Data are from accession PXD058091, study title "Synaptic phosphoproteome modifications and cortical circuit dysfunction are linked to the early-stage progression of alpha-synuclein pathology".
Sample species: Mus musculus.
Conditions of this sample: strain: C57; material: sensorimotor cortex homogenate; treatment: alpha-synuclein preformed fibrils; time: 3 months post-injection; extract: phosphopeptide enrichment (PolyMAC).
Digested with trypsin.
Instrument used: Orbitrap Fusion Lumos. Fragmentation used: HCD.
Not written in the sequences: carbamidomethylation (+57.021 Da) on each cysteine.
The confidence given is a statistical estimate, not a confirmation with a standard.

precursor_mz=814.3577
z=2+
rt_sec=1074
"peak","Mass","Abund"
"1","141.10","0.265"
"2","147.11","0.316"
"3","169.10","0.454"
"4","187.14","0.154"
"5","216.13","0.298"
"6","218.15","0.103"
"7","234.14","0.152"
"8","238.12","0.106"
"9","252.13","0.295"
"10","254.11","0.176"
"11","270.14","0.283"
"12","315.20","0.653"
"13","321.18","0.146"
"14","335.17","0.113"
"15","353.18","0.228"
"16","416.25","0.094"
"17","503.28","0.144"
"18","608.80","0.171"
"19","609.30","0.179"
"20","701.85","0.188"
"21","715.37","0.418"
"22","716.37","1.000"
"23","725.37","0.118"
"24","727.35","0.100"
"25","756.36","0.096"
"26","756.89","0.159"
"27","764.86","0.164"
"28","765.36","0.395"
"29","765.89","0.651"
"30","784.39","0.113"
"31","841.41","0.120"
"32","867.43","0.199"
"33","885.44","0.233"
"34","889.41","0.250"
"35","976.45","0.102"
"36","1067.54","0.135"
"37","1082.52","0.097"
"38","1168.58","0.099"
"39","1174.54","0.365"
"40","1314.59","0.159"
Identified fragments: 147.11 (y1 +K) | 889.41 (y7) | 976.45 (y8 +S) | 1174.54 (y10 +PT) | 216.13 (b2 +SK) | 1314.59 (y12-H3PO4) | 765.36 (prec-H3PO4++)
Proposed peptide: SKS(+79.97)APTSPCDQELK (prob. 0.85); or anything else (prob. 0.15)
Modifications: phosphorylation on S3
Formula: C63H107N18O28PS
Matched intensity: 20%
Bonds covered: 5 of 13
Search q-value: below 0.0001
Source protein: Protein kinase C epsilon type (Prkce, P16054)
Position in protein: 344-357
Organism: Mus musculus
Measured neutral mass: 1626.701 Da